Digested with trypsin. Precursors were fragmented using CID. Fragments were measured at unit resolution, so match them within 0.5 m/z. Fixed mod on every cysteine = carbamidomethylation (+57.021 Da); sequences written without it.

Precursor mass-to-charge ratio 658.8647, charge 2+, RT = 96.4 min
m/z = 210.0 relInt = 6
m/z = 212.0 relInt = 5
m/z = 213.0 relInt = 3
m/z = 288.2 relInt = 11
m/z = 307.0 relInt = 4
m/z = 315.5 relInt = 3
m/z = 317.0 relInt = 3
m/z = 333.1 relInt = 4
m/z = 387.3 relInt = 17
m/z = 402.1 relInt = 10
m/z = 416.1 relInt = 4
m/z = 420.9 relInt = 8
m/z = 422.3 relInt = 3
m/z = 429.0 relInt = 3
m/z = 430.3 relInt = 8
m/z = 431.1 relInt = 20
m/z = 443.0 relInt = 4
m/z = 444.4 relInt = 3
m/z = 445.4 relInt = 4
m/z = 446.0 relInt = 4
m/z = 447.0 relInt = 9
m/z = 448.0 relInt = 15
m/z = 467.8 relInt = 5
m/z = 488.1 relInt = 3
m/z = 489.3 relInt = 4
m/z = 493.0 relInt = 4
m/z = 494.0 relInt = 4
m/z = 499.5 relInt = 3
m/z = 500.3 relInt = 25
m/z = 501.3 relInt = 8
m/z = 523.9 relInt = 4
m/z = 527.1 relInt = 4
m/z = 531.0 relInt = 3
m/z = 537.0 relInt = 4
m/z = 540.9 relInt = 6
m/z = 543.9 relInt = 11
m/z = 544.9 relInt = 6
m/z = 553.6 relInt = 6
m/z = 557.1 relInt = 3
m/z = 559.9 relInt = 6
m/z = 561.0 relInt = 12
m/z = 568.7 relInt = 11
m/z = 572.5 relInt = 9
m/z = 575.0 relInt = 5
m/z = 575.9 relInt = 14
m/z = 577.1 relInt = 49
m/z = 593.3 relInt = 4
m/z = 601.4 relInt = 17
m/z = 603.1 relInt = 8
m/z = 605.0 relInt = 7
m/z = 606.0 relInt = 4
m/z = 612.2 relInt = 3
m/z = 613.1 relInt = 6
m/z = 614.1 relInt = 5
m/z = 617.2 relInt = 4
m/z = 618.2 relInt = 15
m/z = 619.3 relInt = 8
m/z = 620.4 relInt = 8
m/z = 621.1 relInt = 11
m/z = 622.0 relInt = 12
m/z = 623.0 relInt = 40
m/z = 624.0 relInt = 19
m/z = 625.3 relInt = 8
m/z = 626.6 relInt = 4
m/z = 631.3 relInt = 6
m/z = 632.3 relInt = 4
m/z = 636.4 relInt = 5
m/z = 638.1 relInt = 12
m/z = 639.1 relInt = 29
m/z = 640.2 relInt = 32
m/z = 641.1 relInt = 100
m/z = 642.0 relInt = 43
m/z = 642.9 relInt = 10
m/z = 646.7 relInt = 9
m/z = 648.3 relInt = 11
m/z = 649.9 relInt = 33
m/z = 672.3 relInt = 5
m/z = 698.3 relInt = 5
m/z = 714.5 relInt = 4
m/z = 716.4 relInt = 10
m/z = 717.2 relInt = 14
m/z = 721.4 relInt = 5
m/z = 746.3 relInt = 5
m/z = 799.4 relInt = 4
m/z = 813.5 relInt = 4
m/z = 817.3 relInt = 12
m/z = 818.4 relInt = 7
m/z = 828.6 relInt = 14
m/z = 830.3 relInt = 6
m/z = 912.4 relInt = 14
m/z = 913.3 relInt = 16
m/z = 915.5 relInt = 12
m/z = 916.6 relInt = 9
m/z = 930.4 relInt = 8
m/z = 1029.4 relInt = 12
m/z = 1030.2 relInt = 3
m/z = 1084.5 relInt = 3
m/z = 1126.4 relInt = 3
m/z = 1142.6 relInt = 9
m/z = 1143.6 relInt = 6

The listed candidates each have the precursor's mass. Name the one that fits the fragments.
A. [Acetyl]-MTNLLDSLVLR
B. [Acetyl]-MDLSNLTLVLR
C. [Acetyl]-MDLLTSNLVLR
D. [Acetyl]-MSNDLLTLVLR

Selected: B, [Acetyl]-MDLSNLTLVLR. Matched b and y fragment ions: 9 for A, 16 for B, 12 for C and 13 for D.

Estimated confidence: 0.99
Annotation: 288.2 -> y2, 387.3 -> y3, 500.3 -> y4, 601.4 -> y5, 828.6 -> y7, 915.5 -> y8, 572.5 -> y10(2+), 402.1 -> b3, 603.1 -> b5, 716.4 -> b6, 817.3 -> b7, 930.4 -> b8, 1029.4 -> b9, 1142.6 -> b10, 698.3 -> b6-H2O, 799.4 -> b7-H2O, 912.4 -> b8-H2O, 913.3 -> b8-NH3, 649.9 -> precursor-H2O(2+), 501.3 -> y4+i, 818.4 -> b7+i, 916.6 -> y8+i, 1030.2 -> b9+i